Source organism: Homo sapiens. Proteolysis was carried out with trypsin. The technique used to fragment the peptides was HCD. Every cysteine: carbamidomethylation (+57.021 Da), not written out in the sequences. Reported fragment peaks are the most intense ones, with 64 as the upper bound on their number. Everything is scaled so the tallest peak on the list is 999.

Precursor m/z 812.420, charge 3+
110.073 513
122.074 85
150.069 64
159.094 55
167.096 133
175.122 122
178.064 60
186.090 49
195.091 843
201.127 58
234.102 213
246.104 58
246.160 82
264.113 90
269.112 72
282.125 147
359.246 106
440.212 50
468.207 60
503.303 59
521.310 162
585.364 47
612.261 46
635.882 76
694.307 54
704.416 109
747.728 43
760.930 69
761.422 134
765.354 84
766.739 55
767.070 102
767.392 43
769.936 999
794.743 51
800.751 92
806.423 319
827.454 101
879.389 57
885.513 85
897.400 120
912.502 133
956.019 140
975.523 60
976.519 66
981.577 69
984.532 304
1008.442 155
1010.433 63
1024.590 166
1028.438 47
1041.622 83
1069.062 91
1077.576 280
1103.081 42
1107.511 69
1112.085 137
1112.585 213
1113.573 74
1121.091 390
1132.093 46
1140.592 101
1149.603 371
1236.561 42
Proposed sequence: HGSWGSGLDMHTKPW(+15.99)IRARAR (90%) / HGSWGSGLDMHTKP(+15.99)WIRARAR (10%)
These differ only in where the modification sits.
Modifications: oxidation on W15
Calculated mass: 2434.2189 Da
Matched intensity: 81%
Backbone bonds with an ion: 14 of 20
From protein: S-methylmethionine--homocysteine S-methyltransferase BHMT2 (BHMT2, Q9H2M3)
Location: 319-339
Protein's organism: Homo sapiens
Neutral mass: 2434.238 Da
Order not shown by the fragments: G7-L8, P14-R19
Marked peaks under the best match:
110.073 immonium H
159.094 immonium W
167.096 a2
175.122 y1
195.091 b2
246.160 y2
264.113 b3-H2O
269.112 int. MH
282.125 b3
440.212 a4
468.207 b4
521.310 y8²⁺
585.364 y9²⁺
612.261 b6
635.882 y10²⁺
704.416 y11²⁺
747.728 y19³⁺
760.930 y12-H2O²⁺
761.422 y12-NH3²⁺
766.739 y20³⁺
767.070 y20³⁺ 13C
769.936 y12²⁺
806.423 p-H2O³⁺
827.454 y13²⁺
879.389 b9-H2O
897.400 b9
912.502 y15²⁺
956.019 y16²⁺
975.523 y17-H2O²⁺
984.532 y17²⁺
1010.433 b10-H2O
1024.590 y8-NH3
1028.438 b10
1041.622 y8
1069.062 y18-NH3²⁺
1077.576 y18²⁺
1112.085 y19-H2O²⁺
1112.585 y19-NH3²⁺
1121.091 y19²⁺
1140.592 y20-H2O²⁺
1149.603 y20²⁺